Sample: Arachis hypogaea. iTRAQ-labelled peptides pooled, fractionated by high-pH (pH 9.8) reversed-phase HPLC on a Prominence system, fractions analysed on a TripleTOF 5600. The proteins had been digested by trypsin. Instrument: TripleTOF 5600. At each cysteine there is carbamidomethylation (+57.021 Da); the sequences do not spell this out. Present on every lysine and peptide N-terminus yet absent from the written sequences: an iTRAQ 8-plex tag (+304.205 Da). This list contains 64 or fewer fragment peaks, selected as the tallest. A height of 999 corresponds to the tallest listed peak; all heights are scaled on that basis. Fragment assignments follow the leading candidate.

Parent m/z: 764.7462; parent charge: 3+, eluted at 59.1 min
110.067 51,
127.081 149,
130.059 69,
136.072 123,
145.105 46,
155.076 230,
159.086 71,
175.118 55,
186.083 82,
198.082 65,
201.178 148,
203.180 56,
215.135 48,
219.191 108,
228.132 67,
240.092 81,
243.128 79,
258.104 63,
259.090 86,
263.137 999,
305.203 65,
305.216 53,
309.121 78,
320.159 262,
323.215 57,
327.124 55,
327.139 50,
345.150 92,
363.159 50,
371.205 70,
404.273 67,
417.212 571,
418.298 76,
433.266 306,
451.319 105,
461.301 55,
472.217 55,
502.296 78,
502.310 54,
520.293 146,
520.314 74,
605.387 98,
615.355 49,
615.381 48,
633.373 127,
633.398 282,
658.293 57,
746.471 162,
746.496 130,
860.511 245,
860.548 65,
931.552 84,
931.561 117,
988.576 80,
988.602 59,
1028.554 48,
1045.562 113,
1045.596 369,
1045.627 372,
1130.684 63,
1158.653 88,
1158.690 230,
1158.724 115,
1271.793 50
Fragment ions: 228.132 internal-IN; 263.137 y2; 320.159 y3; 417.212 y4; 433.266 b1; 502.296 b2-H2O; 520.293 b2; 605.387 a3; 615.381 b3-H2O; 633.398 b3; 746.471 b4; 860.511 b5; 931.552 b6; 988.576 b7; 1028.554 b8-NH3; 1045.596 b8; 1130.684 a9; 1158.690 b9
Candidate sequences:
1. QSLINAGGIIEQSFLPGPF (prob. 99%)
Modified residues: only the fixed ones; Theoretical neutral mass: 2291.2468 Da; Precursor mass error: -13.1 ppm; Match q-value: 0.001; Protein's organism: Arachis hypogaea; Neutral mass: 2291.217 Da; Specificity: one end was not made by the enzyme